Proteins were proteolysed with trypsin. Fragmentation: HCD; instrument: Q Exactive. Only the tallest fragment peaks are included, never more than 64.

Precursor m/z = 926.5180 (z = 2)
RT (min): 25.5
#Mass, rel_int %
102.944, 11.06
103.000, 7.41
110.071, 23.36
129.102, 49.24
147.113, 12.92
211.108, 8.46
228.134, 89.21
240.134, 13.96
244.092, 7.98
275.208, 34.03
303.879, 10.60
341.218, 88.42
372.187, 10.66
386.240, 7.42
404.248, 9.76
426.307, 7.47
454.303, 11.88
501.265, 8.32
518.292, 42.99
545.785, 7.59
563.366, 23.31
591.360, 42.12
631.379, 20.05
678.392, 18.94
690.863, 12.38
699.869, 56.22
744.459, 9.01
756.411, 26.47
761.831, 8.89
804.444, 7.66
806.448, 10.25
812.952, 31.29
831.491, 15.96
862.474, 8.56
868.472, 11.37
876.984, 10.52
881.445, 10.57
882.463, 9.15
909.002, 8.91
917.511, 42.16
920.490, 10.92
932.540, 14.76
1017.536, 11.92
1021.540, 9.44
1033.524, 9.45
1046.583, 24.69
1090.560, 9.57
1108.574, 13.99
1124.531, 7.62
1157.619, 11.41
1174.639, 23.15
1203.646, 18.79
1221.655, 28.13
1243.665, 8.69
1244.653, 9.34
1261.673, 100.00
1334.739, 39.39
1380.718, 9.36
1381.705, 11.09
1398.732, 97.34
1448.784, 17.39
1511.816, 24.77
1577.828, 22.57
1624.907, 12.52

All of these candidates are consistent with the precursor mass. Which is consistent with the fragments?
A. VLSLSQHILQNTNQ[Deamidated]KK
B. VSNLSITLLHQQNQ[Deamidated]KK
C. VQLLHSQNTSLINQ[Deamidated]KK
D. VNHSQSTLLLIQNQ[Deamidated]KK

It is C, VQLLHSQNTSLINQ[Deamidated]KK.

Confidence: high, 98%
Peak identities:
* 1261.67 = y11
* 1398.73 = y12
* 228.13 = b2
* 341.22 = b3
* 699.87 = y12++
* 129.10 = y1-H2O
* 518.29 = y4
* 917.51 = precursor-H2O++
* 591.36 = b5
* 1334.74 = b12
* 275.21 = y2
* 812.95 = y14++
* 1221.66 = b11
* 756.41 = y13++
* 1511.82 = y13
* 1046.58 = y9
* 110.07 = Imm-H
* 563.37 = a5
* 1174.64 = y10
* 1577.83 = b14
* 631.38 = y5
* 678.39 = b6
* 1203.65 = b11-H2O
* 1448.78 = b13
* 831.49 = y7
* 932.54 = y8
* 1108.57 = b10
* 147.11 = y1
* 1624.91 = y14
* 690.86 = y12-H2O++
* 454.30 = b4
* 1157.62 = y10-NH3
* 868.47 = y15-NH3++
* 1381.71 = y12-NH3
* 920.49 = b8
* 372.19 = int(NQ[Deamidated]K)
* 876.98 = y15++
* 806.45 = b7
* 404.25 = y3
* 1090.56 = b10-H2O
* 1021.54 = b9
* 1380.72 = y12-H2O
* 1244.65 = y11-NH3
* 744.46 = y6
* 1243.67 = y11-H2O
* 211.11 = b2-NH3
* 501.27 = y4-NH3
* 244.09 = int(NQ[Deamidated])
* 804.44 = y14-NH3++
* 545.79 = b10-H2O++
* 426.31 = a4
* 386.24 = y3-H2O